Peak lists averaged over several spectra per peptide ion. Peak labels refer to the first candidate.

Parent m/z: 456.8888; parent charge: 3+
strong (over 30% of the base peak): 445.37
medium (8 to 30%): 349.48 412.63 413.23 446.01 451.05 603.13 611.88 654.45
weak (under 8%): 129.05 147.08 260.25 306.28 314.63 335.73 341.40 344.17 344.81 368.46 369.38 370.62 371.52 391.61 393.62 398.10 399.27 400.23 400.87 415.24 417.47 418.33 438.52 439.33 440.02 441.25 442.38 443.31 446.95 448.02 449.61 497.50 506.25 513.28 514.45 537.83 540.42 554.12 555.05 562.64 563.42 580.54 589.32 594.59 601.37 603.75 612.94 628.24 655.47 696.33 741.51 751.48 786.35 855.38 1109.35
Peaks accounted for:
| m/z | ion |
|---|---|
| 147.08 | y(1) |
| 349.48 | b(7)-H2O²⁺ |
| 400.23 | b(4) |
| 451.05 | prec-H2O³⁺ |
| 506.25 | b(10)-H3PO4²⁺ |
| 514.45 | b(5) |
| 603.13 | b(11)-H2O²⁺ |
| 611.88 | b(11)²⁺ or y(11)-H2O²⁺ |
| 628.24 | b(6) |
| 654.45 | y(5) |
| 655.47 | y(5) 13C |
| 741.51 | y(6) |
Peptide: KGDVNNSNS[+79.9663]IIK
Confidence in the match: fair
Close rivals: KGDVNNS[+79.9663]NSIIK - speculative

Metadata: Source organism: Plasmodium falciparum. Fragment ions were generated by CID. Fragment m/z values are accurate only to about 0.5.